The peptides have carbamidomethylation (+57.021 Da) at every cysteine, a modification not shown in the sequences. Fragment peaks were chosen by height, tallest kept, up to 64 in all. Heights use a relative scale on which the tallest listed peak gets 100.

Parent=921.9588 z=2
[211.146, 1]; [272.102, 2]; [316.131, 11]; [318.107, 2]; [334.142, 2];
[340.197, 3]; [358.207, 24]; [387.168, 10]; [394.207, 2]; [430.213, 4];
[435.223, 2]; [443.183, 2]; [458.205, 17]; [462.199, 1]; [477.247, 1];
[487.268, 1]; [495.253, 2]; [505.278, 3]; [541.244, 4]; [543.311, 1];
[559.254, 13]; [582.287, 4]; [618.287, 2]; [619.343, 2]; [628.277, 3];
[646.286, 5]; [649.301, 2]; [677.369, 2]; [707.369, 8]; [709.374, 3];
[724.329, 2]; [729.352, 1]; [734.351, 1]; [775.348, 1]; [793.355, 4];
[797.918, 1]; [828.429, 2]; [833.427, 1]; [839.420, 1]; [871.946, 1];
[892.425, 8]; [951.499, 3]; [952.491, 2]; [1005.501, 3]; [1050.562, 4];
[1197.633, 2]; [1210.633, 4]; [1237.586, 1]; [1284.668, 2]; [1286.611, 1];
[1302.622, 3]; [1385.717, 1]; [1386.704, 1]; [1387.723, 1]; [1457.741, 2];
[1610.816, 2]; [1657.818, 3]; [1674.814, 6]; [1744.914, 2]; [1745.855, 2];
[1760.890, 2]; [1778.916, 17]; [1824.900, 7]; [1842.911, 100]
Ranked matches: {"PAM(ox)AATSFVLMTTFPNK": "99%"}
Modified residues: oxidation on M3
Calculated monoisotopic mass: 1841.9056 Da
Intensity explained: 79%
Backbone bonds with an ion: 14 of 16
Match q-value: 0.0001
From protein: NSFL1 cofactor p47 (Nsfl1c, Q9CZ44)
Neutral mass: 1841.903 Da
Order not fixed by the main ion series: P15-K17
Assignments: 316.13 is b3, 334.14 is MTT internal, 340.20 is y3-H2O, 358.21 is y3, 387.17 is b4, 394.21 is b5-CH4SO, 430.21 is a5, 435.22 is TSFV internal, 458.21 is b5, 487.27 is y4-H2O, 495.25 is b6-CH4SO, 505.28 is y4, 541.24 is b6-H2O, 559.25 is b6, 582.29 is b7-CH4SO, 618.29 is a7, 628.28 is b7-H2O, 646.29 is b7, 707.37 is y6, 729.35 is b8-CH4SO, 775.35 is b8-H2O, 793.36 is b8, 892.43 is b9, 951.50 is y8, 1005.50 is b10, 1050.56 is y9, 1197.63 is y10, 1237.59 is b12, 1284.67 is y11, 1385.72 is y12, 1610.82 is y15-CH4SO, 1657.82 is y15-NH3, 1674.81 is y15, 1745.86 is y16, 1842.91 is prec

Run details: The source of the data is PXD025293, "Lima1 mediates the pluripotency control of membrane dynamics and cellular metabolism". Organism of origin: Mus musculus. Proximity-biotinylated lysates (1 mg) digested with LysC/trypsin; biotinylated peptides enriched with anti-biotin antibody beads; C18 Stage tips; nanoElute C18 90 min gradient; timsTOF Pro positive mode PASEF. Recorded for this sample: treatment: proximity-dependent biotinylation of Lima1 interactors; extract: anti-biotin antibody enrichment of biotinylated peptides. Proteins were subjected to digestion with trypsin. Instrument for these spectra: timsTOF Pro. The software merged each recognised isotope cluster into one peak at charge 1.